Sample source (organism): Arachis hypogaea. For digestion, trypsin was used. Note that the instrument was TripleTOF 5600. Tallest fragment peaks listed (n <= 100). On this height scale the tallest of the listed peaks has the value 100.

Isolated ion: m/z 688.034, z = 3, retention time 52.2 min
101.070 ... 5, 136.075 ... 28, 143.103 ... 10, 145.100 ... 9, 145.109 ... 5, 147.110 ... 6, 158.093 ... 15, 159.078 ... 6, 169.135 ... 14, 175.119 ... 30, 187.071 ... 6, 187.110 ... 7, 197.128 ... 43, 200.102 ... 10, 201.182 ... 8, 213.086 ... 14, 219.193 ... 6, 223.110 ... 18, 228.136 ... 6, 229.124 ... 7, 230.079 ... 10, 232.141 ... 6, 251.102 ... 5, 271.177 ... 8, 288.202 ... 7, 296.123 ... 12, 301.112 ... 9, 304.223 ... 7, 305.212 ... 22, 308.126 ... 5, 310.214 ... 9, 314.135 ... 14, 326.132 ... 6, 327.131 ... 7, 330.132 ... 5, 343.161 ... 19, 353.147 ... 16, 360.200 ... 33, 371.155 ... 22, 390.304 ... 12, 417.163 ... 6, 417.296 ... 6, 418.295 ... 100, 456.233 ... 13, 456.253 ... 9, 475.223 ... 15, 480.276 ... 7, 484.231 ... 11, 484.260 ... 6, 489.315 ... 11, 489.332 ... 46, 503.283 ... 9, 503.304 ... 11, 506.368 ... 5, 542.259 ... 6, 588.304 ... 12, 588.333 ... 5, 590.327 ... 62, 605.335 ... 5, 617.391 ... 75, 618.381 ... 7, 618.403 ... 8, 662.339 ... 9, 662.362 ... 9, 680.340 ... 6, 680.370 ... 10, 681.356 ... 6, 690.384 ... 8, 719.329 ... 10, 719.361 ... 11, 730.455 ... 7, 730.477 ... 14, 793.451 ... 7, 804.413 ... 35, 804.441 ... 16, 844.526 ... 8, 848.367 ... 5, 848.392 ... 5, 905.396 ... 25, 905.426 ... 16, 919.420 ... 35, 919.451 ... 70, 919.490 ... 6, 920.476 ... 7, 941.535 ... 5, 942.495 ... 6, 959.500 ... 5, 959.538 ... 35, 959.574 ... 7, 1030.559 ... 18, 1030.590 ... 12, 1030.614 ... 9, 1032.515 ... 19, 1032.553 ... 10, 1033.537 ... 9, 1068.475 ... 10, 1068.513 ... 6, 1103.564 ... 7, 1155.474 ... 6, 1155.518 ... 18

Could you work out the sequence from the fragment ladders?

The precursor appears at m/z 688.034 with charge 3+; its neutral mass is 2061.080 Da.

y series, C-terminal end first, starting from the mass of water plus a proton (19.018):
y1 175.119: +156.101 = R
y2 288.202: +113.083 = L/I
y? 590.327: +302.125 = an unread stretch
y? 804.413: +214.086 = possibly D + V
y? 919.451: +115.038 = D
y? 1103.564: +184.113 = possibly A + L/I
Intact peptide (MH+) less the final y ion: 958.52 = an unread stretch

b ladder, starting at 1.007 for a proton, read from the N-terminus:
b1 418.295: +417.288 = L/I with the terminal +304.21
b2 489.332: +71.037 = A
b3 617.391: +128.059 = Q
b4 730.477: +113.086 = L/I
b5 844.526: +114.049 = N
b6 959.538: +115.012 = D
b7 1030.590: +71.052 = A

Given the precursor mass, the b ion at 1030.590 and the y ion at 919.451 break bonds that are 113.05 apart: L/I

Together the steps give (+304.21)-LAQLNDALD[214.086 Da][302.125 Da]LR, with each open stretch written as its mass. L is written for L/I.

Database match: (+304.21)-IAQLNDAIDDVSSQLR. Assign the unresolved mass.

Gap 214.086 -> DV (214.095)
Gap 302.125 -> SSQ (302.123)
The peptide's calculated mass is 2061.101 Da.

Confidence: high
Labelled peaks: Q immonium = 101.07, y(1)-NH3 = 158.09, y(1) = 175.12, y(2)-NH3 = 271.18, y(2) = 288.20, internal-NDA = 301.11, tag ion = 305.21, internal-LND = 343.16, a(1) = 390.30, internal-DDVS = 417.16, b(1) = 418.30, b(2) = 489.33, y(5) = 590.33, b(3) = 617.39, b(4) = 730.48, y(7) = 804.41, b(5) = 844.53, y(8) = 919.45, b(6)-H2O = 941.54, b(6) = 959.54, b(7) = 1030.59, y(9) = 1032.52, y(10) = 1103.56